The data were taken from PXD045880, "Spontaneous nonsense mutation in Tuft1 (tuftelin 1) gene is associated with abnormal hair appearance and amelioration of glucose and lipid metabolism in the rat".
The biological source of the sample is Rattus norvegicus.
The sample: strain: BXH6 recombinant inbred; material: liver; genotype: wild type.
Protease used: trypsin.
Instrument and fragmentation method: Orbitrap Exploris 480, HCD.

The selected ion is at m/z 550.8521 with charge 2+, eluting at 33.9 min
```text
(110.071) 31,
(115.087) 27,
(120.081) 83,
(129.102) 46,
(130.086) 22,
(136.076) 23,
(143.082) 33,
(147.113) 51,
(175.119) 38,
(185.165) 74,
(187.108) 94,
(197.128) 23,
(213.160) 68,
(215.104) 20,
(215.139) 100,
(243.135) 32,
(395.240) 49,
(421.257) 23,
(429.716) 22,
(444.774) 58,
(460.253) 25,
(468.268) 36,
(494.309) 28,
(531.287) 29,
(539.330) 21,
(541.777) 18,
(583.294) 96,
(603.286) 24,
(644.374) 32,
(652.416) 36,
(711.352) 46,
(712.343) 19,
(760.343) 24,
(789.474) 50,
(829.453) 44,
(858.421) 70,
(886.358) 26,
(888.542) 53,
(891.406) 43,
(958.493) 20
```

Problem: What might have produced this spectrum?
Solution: IVVHLAHALK
Confidence: 99%
Other possibilities: none

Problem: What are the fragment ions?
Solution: 147.11 = y(1) | 539.33 = y(5) | 652.42 = y(6) | 789.47 = y(7) | 395.24 = y(7)(2+) | 888.54 = y(8) | 444.77 = y(8)(2+) | 494.31 = y(9)(2+) | 213.16 = b(2) | 421.26 = b(8)(2+) | 129.10 = y(1)-H2O | 130.09 = y(1)-NH3 | 185.17 = a(2) | 110.07 = H immonium

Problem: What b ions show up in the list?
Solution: b2 and b8.

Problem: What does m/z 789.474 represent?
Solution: m/z 789.474 = y(7); the last 7 residues (HLAHALK), charge 1+.